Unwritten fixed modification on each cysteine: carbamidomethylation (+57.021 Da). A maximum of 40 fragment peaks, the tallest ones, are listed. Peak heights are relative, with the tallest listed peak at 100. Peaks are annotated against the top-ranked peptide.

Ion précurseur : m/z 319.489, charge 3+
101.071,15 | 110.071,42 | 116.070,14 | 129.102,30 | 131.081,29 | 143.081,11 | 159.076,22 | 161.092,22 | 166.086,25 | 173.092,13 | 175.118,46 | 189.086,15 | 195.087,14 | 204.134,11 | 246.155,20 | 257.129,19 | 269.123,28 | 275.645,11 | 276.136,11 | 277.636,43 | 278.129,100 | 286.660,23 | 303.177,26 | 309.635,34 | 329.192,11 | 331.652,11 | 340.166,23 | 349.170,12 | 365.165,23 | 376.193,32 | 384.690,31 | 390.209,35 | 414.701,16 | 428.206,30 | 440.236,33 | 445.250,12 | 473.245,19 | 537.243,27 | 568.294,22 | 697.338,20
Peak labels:
* 175.118 = y1
* 303.177 = y2
* 440.236 = y3
* 568.294 = y4
* 697.338 = y5
* 349.170 = y5++
* 384.690 = y6++
* 428.206 = y7++
* 189.086 = b2
* 276.136 = y4-NH3++
* 340.166 = y5-H2O++
* 161.092 = a2
* 101.071 = Q immonium
* 110.071 = H immonium
First choice: TSAEQHQR
ID confidence: 99%
PTMs: none
Intensity explained: 35%
Bonds covered: 7 of 7
From protein: GRIP and coiled-coil domain-containing protein 2 (GCC2, Q8IWJ2)
Organism: Homo sapiens
Stretches of unproven order: none

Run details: Source organism: Homo sapiens. The sample: material: primary fallopian tube epithelial cells. Proteolysis was carried out with trypsin. Fragmentation used: HCD.